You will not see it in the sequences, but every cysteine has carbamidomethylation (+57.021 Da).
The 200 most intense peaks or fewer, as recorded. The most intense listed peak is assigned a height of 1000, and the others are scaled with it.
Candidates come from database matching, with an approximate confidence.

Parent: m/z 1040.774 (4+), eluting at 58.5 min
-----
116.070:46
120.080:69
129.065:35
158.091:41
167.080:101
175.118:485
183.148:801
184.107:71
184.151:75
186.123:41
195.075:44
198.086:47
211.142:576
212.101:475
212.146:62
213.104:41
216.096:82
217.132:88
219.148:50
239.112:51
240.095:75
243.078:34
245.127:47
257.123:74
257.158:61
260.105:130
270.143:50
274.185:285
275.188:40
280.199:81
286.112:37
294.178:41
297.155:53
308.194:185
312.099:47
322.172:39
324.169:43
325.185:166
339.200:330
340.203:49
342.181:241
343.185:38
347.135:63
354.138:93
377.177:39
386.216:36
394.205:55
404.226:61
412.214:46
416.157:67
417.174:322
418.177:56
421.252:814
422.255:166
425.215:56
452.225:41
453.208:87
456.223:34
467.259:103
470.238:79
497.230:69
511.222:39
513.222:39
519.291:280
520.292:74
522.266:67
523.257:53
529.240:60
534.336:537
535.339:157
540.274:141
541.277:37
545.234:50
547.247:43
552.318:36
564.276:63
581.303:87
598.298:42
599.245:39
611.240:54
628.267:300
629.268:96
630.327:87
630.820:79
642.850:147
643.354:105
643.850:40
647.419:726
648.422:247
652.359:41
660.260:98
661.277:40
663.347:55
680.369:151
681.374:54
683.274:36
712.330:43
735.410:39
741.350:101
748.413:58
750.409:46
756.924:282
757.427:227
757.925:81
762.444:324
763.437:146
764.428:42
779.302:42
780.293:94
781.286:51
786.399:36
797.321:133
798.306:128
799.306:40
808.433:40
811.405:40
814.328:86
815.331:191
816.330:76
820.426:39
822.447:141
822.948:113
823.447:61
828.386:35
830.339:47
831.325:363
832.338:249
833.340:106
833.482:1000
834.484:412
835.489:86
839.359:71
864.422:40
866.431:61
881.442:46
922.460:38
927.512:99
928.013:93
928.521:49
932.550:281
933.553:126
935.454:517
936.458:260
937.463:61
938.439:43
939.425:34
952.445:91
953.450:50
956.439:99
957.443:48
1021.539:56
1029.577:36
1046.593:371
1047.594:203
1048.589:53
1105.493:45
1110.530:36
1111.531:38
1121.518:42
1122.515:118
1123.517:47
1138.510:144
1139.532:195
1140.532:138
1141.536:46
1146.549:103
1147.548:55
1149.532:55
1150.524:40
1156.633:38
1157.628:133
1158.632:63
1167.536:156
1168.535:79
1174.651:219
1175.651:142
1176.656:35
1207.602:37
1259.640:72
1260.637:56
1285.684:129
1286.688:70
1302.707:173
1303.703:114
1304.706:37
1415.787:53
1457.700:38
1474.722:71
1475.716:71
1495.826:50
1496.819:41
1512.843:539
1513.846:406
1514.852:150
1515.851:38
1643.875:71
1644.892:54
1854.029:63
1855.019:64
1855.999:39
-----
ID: MQSSIN(+0.98)GNPPLPNPFGDPNLSQPIMPIQQNVADILFVR
Match confidence: 45%
Next best: MQSSINGNPPLPNPFGDPNLSQPIMPIQQNVADILFVR selected as M+1 [25%]; MQSSINGN(+0.98)PPLPNPFGDPNLSQPIMPIQQNVADILFVR [5%]
Assigned peaks, assuming the first: [(120.080, "imm. F"), (158.091, "y1-NH3"), (175.118, "y1"), (183.148, "int. PL-CO"), (184.107, "int. NP-CO"), (184.151, "int. PL-CO isotope"), (198.086, "int. QS-H2O"), (211.142, "int. PL"), (212.101, "int. NP"), (212.146, "int. PL isotope"), (213.104, "int. NP isotope"), (216.096, "int. QS"), (217.132, "int. PF-CO"), (243.078, "b2-NH3"), (245.127, "int. PF"), (257.123, "int. QQ"), (257.158, "y2-NH3"), (260.105, "b2"), (274.185, "y2"), (275.188, "y2 isotope"), (308.194, "int. PPL"), (325.185, "int. LPN"), (339.200, "int. QPI"), (340.203, "int. QPI isotope"), (342.181, "int. PIM"), (343.185, "int. PIM isotope"), (347.135, "b3"), (404.226, "y3-NH3"), (412.214, "int. PNLS"), (416.157, "b4-H2O"), (417.174, "int. PFGD"), (418.177, "int. PFGD isotope"), (421.252, "y3"), (422.255, "y3 isotope"), (456.223, "int. PNPF"), (467.259, "int. PIQQ"), (470.238, "int. QPIM"), (519.291, "int. PPLPN"), (520.292, "int. PPLPN isotope"), (529.240, "b5-H2O"), (534.336, "y4"), (535.339, "y4 isotope"), (540.274, "int. PNLSQ"), (541.277, "int. PNLSQ isotope"), (547.247, "b5"), (552.318, "int. PIMPI"), (581.303, "int. PIQQN"), (628.267, "int. PNPFGD"), (629.268, "int. PNPFGD isotope"), (642.850, "y11-H2O²⁺"), (643.354, "y11-H2O²⁺ isotope"), (643.850, "y11-H2O²⁺ 2nd isotope"), (647.419, "y5"), (648.422, "y5 isotope"), (680.369, "int. PIQQNV"), (681.374, "int. PIQQNV isotope"), (748.413, "y13-NH3²⁺"), (756.924, "y13²⁺"), (757.427, "y13²⁺ isotope"), (757.925, "y13²⁺ 2nd isotope"), (762.444, "y6"), (815.331, "b8-H2O"), (816.330, "b8-H2O isotope"), (822.447, "y14²⁺"), (822.948, "y14²⁺ isotope"), (823.447, "y14²⁺ 2nd isotope"), (833.482, "y7"), (834.484, "y7 isotope"), (835.489, "y7 2nd isotope"), (927.512, "y16²⁺"), (928.013, "y16²⁺ isotope"), (928.521, "y16²⁺ 2nd isotope"), (932.550, "y8"), (933.553, "y8 isotope"), (1046.593, "y9"), (1047.594, "y9 isotope"), (1048.589, "y9 2nd isotope"), (1122.515, "b11-H2O"), (1123.517, "b11-H2O isotope"), (1156.633, "y10-H2O"), (1157.628, "y10-NH3"), (1158.632, "y10-NH3 isotope"), (1174.651, "y10"), (1175.651, "y10 isotope"), (1176.656, "y10 2nd isotope"), (1285.684, "y11-NH3"), (1286.688, "y11-NH3 isotope"), (1302.707, "y11"), (1303.703, "y11 isotope"), (1304.706, "y11 2nd isotope"), (1415.787, "y12"), (1495.826, "y13-NH3"), (1496.819, "y13-NH3 isotope"), (1512.843, "y13"), (1513.846, "y13 isotope"), (1514.852, "y13 2nd isotope"), (1515.851, "y13 3rd isotope"), (1643.875, "y14"), (1644.892, "y14 isotope"), (1854.029, "y16"), (1855.019, "y16 isotope")]

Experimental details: Sample: Homo sapiens. Digested with trypsin. Frag. method: HCD.